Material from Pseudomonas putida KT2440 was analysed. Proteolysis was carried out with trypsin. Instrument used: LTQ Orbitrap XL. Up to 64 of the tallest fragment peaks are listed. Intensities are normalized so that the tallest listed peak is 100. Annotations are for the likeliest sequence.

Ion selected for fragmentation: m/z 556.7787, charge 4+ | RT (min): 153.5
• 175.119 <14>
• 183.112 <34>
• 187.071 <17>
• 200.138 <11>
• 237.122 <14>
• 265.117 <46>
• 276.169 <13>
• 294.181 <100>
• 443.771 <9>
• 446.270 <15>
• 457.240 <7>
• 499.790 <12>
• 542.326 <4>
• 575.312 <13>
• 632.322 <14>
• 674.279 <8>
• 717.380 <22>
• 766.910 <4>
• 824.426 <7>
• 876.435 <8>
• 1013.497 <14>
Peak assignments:
175.119  y1
200.138  a2
446.270  y4
575.312  y5
632.322  y11++
674.279  b6-H2O
717.380  y13++
766.910  y14++
824.426  y15++
876.435  y8
1013.497  y9
Shortlist:
1. QVGEYDVAVHLHSDVEATVR	fairly high
Modifications: none | Monoisotopic mass: 2223.0920 Da | Bond coverage: 9 of 19 | Taxon: Pseudomonas putida | Neutral mass: 2223.086 Da | Residues whose order the peaks leave open: Q1-Y5, A8-V9, H10-L11, S13-V15, A17-V19